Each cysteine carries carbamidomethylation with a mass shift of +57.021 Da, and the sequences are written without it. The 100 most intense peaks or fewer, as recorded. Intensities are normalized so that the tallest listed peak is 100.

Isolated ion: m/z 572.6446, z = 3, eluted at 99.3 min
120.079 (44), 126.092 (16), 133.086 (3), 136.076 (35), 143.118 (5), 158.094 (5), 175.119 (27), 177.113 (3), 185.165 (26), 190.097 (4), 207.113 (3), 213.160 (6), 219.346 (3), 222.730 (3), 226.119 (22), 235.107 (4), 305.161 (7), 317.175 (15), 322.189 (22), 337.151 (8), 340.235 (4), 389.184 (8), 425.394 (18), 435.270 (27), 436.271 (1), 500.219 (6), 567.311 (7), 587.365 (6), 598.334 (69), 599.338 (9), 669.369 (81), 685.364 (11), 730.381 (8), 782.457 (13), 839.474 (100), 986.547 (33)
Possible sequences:
1. VIEPQYFGLAYLFR (confidence 0.99)
Molecular formula: C85H122N18O20
Monoisotopic mass: 1714.9083 Da
Precursor error: +2.1 ppm
Explained intensity: 84%
Cleavages seen: 10 of 13
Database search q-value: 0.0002
From protein: Leucine-rich PPR motif-containing protein, mitochondrial (LRPPRC, P42704)
Location: 1210-1223
Measured neutral mass: 1714.912 Da
Order not fixed by the main ion series: V1-I2, E3-Q5
Fragment assignments:
839.474	y7
669.369	y5
598.334	y4
120.079	immonium F
136.076	immonium Y
986.547	y8
435.270	y3
175.119	y1
185.165	a2
226.119	int PQ
322.189	y2
782.457	y6
599.338	y4 isotope
730.381	b6
389.184	int PQY
305.161	y2-NH3
567.311	b5
213.160	b2
158.094	y1-NH3
235.107	int AY
207.113	int AY-CO
436.271	y3 isotope

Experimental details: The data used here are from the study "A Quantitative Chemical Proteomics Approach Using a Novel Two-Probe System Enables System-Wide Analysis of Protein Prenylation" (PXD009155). Species in the dataset: Homo sapiens and Mus musculus. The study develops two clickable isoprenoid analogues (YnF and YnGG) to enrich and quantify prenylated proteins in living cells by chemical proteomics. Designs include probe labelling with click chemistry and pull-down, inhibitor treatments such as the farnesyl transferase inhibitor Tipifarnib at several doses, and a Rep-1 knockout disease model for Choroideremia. Proteins were digested with trypsin. Instrument of acquisition: Q Exactive.